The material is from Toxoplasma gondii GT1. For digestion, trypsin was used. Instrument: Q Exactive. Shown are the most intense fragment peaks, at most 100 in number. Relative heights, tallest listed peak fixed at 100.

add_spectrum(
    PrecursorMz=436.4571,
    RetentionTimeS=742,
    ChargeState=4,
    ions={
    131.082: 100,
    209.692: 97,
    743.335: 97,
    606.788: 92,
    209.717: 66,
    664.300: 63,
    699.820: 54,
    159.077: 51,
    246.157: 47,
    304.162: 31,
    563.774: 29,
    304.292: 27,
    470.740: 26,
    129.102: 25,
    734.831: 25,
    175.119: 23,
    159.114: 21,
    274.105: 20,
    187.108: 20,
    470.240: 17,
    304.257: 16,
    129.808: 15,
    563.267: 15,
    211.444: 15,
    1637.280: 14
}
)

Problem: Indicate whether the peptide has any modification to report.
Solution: The answer is no.

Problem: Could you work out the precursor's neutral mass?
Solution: 1741.799 Da, the result of (m/z minus 1.00728) times 4.

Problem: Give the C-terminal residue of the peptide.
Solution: Arginine, i.e. R.

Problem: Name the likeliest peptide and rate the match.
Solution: VSASADSGEHRAEAEAR
Confidence in the match: 0.99

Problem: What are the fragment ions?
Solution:
131.082 int(SA-CO)
159.077 int(SA)
159.114 a2+
175.119 y1+
187.108 b2+
246.157 y2+
274.105 int(SAD)
470.240 y8++
563.267 y10++
606.788 y11++
664.300 y12++
699.820 y13++
734.831 y14-NH3++
743.335 y14++

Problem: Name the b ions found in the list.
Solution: b2.

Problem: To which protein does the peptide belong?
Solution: Ser/Thr phosphatase family protein (TGGT1_226072, S7WCJ8), residues 336 to 352.

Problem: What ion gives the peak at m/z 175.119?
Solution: You are looking at y1+ at m/z 175.119, which corresponds to the last residue (R), charge 1+.

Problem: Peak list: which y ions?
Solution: y1, y2, y8, y10, y11, y12, y13 and y14.